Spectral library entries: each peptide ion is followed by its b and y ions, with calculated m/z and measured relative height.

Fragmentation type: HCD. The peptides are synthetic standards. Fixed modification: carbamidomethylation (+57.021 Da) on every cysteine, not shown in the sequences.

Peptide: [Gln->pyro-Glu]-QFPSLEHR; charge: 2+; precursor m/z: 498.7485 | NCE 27
MZ: 369.698 rel: 100 ion: y6 2+
MZ: 441.220 rel: 15 ion: y3
MZ: 641.337 rel: 15 ion: y5
MZ: 312.178 rel: 12 ion: y2
MZ: 738.389 rel: 9 ion: y6
MZ: 554.305 rel: 8 ion: y4
MZ: 175.119 rel: 5 ion: y1
MZ: 443.193 rel: 4 ion: b4
MZ: 356.160 rel: 3 ion: b3
MZ: 259.108 rel: 2 ion: b2

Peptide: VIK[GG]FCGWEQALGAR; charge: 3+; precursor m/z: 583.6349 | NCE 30
MZ: 615.357 rel: 100 ion: y6
MZ: 487.299 rel: 86 ion: y5
MZ: 744.400 rel: 84 ion: y7
MZ: 303.178 rel: 69 ion: y3
MZ: 416.262 rel: 69 ion: y4
MZ: 768.872 rel: 62 ion: y12 2+
MZ: 213.160 rel: 32 ion: b2
MZ: 987.501 rel: 31 ion: y9
MZ: 1147.531 rel: 24 ion: y10
MZ: 175.119 rel: 15 ion: y1
MZ: 455.298 rel: 15 ion: b3
MZ: 930.479 rel: 12 ion: y8
MZ: 1294.600 rel: 11 ion: y11
MZ: 819.418 rel: 10 ion: b6
MZ: 1005.497 rel: 9 ion: b7
MZ: 825.414 rel: 8 ion: y13 2+
MZ: 762.397 rel: 6 ion: b5
MZ: 246.156 rel: 4 ion: y2
MZ: 308.182 rel: 4 ion: y6 2+
MZ: 567.774 rel: 4 ion: b8 2+
MZ: 647.803 rel: 4 ion: y11 2+
MZ: 208.634 rel: 3 ion: y4 2+
MZ: 574.269 rel: 3 ion: y10 2+
MZ: 602.366 rel: 3 ion: b4
MZ: 465.743 rel: 1 ion: y8 2+

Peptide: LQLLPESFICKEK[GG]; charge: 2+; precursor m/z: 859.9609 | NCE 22
MZ: 1251.604 rel: 100 ion: y9
MZ: 355.234 rel: 46 ion: b3
MZ: 468.318 rel: 32 ion: b4
MZ: 242.150 rel: 19 ion: b2
MZ: 626.306 rel: 13 ion: y9 2+
MZ: 1364.688 rel: 11 ion: y10
MZ: 739.390 rel: 10 ion: y11 2+
MZ: 682.848 rel: 8 ion: y10 2+
MZ: 1477.772 rel: 8 ion: y11
MZ: 261.156 rel: 7 ion: y1
MZ: 678.324 rel: 6 ion: y4
MZ: 1458.766 rel: 5 ion: b12
MZ: 791.408 rel: 4 ion: y5
MZ: 803.419 rel: 4 ion: y12 2+
MZ: 518.293 rel: 3 ion: y3
MZ: 938.476 rel: 3 ion: y6
MZ: 1025.508 rel: 3 ion: y7
MZ: 1041.598 rel: 3 ion: b9
MZ: 390.198 rel: 2 ion: y2
MZ: 694.413 rel: 2 ion: b6
MZ: 928.514 rel: 2 ion: b8
MZ: 781.445 rel: 1 ion: b7
MZ: 1201.629 rel: 1 ion: b10
MZ: 1329.724 rel: 1 ion: b11

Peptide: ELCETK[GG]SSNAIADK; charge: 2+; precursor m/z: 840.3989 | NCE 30
MZ: 805.405 rel: 100 ion: y8
MZ: 333.177 rel: 82 ion: y3
MZ: 719.336 rel: 71 ion: y12 2+
MZ: 1148.591 rel: 56 ion: y10
MZ: 1047.543 rel: 49 ion: y9
MZ: 262.140 rel: 34 ion: y2
MZ: 1277.633 rel: 32 ion: y11
MZ: 718.373 rel: 31 ion: y7
MZ: 446.261 rel: 23 ion: y4
MZ: 147.113 rel: 21 ion: y1
MZ: 403.165 rel: 21 ion: b3
MZ: 574.799 rel: 16 ion: y10 2+
MZ: 517.298 rel: 14 ion: y5
MZ: 631.341 rel: 13 ion: y6
MZ: 1437.664 rel: 13 ion: y12
MZ: 775.878 rel: 12 ion: y13 2+
MZ: 243.134 rel: 11 ion: b2
MZ: 633.255 rel: 9 ion: b5
MZ: 532.207 rel: 8 ion: b4
MZ: 1347.621 rel: 7 ion: b11
MZ: 875.393 rel: 6 ion: b6
MZ: 1234.537 rel: 4 ion: b10
MZ: 639.320 rel: 3 ion: y11 2+
MZ: 962.425 rel: 3 ion: b7
MZ: 524.275 rel: 2 ion: y9 2+

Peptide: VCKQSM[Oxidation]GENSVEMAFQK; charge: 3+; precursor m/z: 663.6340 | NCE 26
MZ: 753.360 rel: 100 ion: y6
MZ: 852.428 rel: 42 ion: y7
MZ: 865.398 rel: 38 ion: y15 2+
MZ: 624.317 rel: 35 ion: y5
MZ: 945.413 rel: 33 ion: y16 2+
MZ: 939.460 rel: 31 ion: y8
MZ: 569.237 rel: 29 ion: b10 2+
MZ: 1053.503 rel: 29 ion: y9
MZ: 260.106 rel: 27 ion: b2
MZ: 468.699 rel: 19 ion: b8 2+
MZ: 493.277 rel: 19 ion: y4
MZ: 525.721 rel: 17 ion: b9 2+
MZ: 936.391 rel: 15 ion: b8
MZ: 422.240 rel: 13 ion: y3
MZ: 683.292 rel: 13 ion: b12 2+
MZ: 147.113 rel: 12 ion: y1
MZ: 618.771 rel: 10 ion: b11 2+
MZ: 275.171 rel: 8 ion: y2
MZ: 750.327 rel: 8 ion: b6
MZ: 516.260 rel: 6 ion: b4
MZ: 784.331 rel: 4 ion: b14 2+
MZ: 1137.466 rel: 4 ion: b10
MZ: 1239.567 rel: 4 ion: y11
MZ: 388.201 rel: 2 ion: b3
MZ: 527.255 rel: 2 ion: y9 2+
MZ: 603.292 rel: 2 ion: b5
MZ: 737.321 rel: 2 ion: y13 2+

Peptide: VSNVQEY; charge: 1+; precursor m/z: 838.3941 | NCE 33
MZ: 301.151 rel: 100 ion: b3
MZ: 400.219 rel: 39 ion: b4
MZ: 182.081 rel: 38 ion: y1
MZ: 439.182 rel: 14 ion: y3
MZ: 187.108 rel: 12 ion: b2
MZ: 657.320 rel: 7 ion: b6
MZ: 528.278 rel: 5 ion: b5

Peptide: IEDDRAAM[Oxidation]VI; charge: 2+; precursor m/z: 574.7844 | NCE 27
MZ: 459.703 rel: 100 ion: b8 2+
MZ: 918.399 rel: 85 ion: b8
MZ: 906.435 rel: 57 ion: y8
MZ: 1017.467 rel: 33 ion: b9
MZ: 243.134 rel: 30 ion: b2
MZ: 1035.478 rel: 29 ion: y9
MZ: 231.170 rel: 26 ion: y2
MZ: 771.363 rel: 21 ion: b7
MZ: 509.237 rel: 15 ion: b9 2+
MZ: 132.102 rel: 12 ion: y1
MZ: 386.185 rel: 7 ion: b7 2+
MZ: 791.408 rel: 6 ion: y7
MZ: 700.326 rel: 5 ion: b6
MZ: 378.206 rel: 4 ion: y3
MZ: 358.161 rel: 3 ion: b3
MZ: 629.289 rel: 3 ion: b5
MZ: 676.381 rel: 2 ion: y6